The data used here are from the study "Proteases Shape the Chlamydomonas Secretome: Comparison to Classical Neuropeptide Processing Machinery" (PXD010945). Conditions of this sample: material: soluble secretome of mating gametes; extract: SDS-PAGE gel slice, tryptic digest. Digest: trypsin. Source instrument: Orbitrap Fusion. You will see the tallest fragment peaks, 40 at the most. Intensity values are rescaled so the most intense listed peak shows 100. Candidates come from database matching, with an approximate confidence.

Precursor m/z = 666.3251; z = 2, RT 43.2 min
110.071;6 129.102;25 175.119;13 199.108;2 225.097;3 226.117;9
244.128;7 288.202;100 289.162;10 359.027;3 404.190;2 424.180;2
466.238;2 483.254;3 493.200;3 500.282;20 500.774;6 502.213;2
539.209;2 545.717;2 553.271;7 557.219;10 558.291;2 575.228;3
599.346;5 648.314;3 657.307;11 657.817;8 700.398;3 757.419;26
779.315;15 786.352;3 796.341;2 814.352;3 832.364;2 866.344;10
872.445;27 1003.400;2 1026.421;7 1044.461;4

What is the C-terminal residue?
Residue: arginine (R).

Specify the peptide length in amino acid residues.
A total of 12 residues.

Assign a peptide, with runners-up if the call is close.
ESDKDGTVPDIR
Certainty: 0.99

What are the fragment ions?
175.119: y(1), 244.128: internal DK, 288.202: y(2), 483.254: y(4)-17, 500.282: y(4), 500.774: y(9)(2+), 557.219: b(5)-18, 558.291: y(10)(2+), 575.228: b(5), 599.346: y(5), 657.817: p-17(2+), 700.398: y(6), 757.419: y(7), 814.352: b(8)-18, 832.364: b(8), 872.445: y(8)